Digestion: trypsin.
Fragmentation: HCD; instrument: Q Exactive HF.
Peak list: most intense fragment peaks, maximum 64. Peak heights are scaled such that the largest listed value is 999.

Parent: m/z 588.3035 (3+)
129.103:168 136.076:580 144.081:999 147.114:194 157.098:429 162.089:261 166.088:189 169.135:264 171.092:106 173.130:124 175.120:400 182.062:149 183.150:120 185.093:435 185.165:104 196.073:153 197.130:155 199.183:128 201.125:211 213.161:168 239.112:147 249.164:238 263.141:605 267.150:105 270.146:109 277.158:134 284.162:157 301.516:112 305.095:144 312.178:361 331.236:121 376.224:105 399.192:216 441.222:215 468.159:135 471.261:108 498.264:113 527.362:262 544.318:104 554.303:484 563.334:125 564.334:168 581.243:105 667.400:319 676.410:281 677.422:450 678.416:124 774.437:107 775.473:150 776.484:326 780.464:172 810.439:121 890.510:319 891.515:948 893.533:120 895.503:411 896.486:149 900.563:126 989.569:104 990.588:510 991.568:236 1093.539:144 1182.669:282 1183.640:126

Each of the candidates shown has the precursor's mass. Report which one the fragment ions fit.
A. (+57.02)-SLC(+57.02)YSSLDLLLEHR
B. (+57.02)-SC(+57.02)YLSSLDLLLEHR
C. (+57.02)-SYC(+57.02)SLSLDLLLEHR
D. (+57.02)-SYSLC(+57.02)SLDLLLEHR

Option B.

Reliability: 85%
Peak annotations: 136.08 = immonium Y, 175.12 = y1, 305.10 = b2, 312.18 = y2, 441.22 = y3, 468.16 = b3, 554.30 = y4, 581.24 = b4, 667.40 = y5, 780.46 = y6, 895.50 = y7, 990.59 = y8-H2O, 991.57 = y8-NH3, 1182.67 = y10